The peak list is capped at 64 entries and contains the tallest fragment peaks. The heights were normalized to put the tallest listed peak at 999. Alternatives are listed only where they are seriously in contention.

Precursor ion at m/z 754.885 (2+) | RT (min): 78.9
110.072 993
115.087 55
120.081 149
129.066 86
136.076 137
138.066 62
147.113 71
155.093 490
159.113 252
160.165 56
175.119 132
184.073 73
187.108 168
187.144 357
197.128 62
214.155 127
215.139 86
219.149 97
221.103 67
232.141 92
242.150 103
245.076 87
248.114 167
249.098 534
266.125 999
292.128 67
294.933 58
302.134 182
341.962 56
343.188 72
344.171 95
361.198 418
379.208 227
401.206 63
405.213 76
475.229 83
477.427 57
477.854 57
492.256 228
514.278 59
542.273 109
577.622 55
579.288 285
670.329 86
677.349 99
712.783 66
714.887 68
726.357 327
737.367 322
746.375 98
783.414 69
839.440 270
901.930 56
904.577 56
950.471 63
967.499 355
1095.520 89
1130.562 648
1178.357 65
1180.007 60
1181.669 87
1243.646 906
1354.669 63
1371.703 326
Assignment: HQLYQLFSPYGR, 99%
Formula: C71H101N19O18
Monoisotopic mass: 1507.7572 Da
Explained intensity: 70%
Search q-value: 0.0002
Protein: Spliceosomal protein snRNP-U1A/U2B (A0A0F7SHU6)
Organism: Phaffia rhodozyma
Measured neutral mass: 1507.755 Da
Assignments: 175.119 [y1]; 232.141 [y2]; 492.256 [y4]; 579.288 [y5]; 726.357 [y6]; 839.440 [y7]; 967.499 [y8]; 1130.562 [y9]; 1243.646 [y10]; 1371.703 [y11]; 266.125 [b2]; 379.208 [b3]; 542.273 [b4]; 670.329 [b5]; 783.414 [b6]; 475.229 [y4-NH3]; 950.471 [y8-NH3]; 1354.669 [y11-NH3]; 677.349 [y11-H2O++]; 248.114 [b2-H2O]; 249.098 [b2-NH3]; 361.198 [b3-H2O]; 514.278 [a4]; 746.375 [prec-NH3++]; 214.155 [int. QL-CO]; 242.150 [int. QL]; 292.128 [int. YQ]; 405.213 [int. QLY]; 110.072 [imm(H)]; 120.081 [imm(F)]; 136.076 [imm(Y)]

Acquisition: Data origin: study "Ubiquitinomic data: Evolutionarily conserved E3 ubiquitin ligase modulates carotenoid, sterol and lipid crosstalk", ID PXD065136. organism=Phaffia rhodozyma. Recorded for this sample: strain: CBS 6938; material: cells; time: 12 h culture; extract: K-ε-GG ubiquitin remnant peptide enrichment. The peptides result from digestion with trypsin. Note that the data were acquired on Q Exactive HF-X with HCD fragmentation.